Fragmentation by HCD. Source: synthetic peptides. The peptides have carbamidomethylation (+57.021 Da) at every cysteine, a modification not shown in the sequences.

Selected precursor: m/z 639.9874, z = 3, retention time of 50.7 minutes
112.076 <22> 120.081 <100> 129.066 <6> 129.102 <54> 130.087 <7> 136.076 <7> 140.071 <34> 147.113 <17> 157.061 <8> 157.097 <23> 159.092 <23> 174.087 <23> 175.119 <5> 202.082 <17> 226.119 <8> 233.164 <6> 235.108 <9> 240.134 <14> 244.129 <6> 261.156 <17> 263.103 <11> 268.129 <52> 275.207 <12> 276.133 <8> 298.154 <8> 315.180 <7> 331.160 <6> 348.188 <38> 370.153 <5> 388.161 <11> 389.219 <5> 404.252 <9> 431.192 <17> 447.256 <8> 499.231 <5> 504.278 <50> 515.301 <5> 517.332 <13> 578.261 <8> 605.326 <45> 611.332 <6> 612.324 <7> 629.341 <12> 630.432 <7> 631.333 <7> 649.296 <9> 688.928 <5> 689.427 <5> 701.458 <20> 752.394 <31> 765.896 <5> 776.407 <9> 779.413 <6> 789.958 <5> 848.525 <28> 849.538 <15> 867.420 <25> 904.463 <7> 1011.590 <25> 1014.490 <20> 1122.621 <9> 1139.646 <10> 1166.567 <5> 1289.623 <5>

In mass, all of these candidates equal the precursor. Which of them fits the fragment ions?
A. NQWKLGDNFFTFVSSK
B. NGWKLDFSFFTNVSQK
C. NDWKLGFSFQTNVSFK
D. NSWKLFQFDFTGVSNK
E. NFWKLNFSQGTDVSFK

D fits best.

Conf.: 0.99
Labelled peaks: 147.113 [y_1], 261.156 [y_2], 348.188 [y_3], 447.256 [y_4], 504.278 [y_5], 605.326 [y_6], 752.394 [y_7], 867.420 [y_8], 1014.490 [y_9], 1289.623 [y_11], 765.896 [y_13(2+)], 202.082 [b_2], 388.161 [b_3], 629.341 [b_5], 776.407 [b_6], 904.463 [b_7], 1166.567 [b_9], 129.102 [y_1-18], 130.087 [y_1-17], 244.129 [y_2-17], 331.160 [y_3-17], 370.153 [b_3-18], 499.231 [b_4-17], 611.332 [b_5-18], 174.087 [a_2], 157.097 [internal-GV], 235.108 [internal-FD-28], 263.103 [internal-FD], 276.133 [internal-FQ], 315.180 [internal-WK], 389.219 [internal-LFQ], 515.301 [internal-SWKL], 120.081 [Imm-F], 159.092 [Imm-W]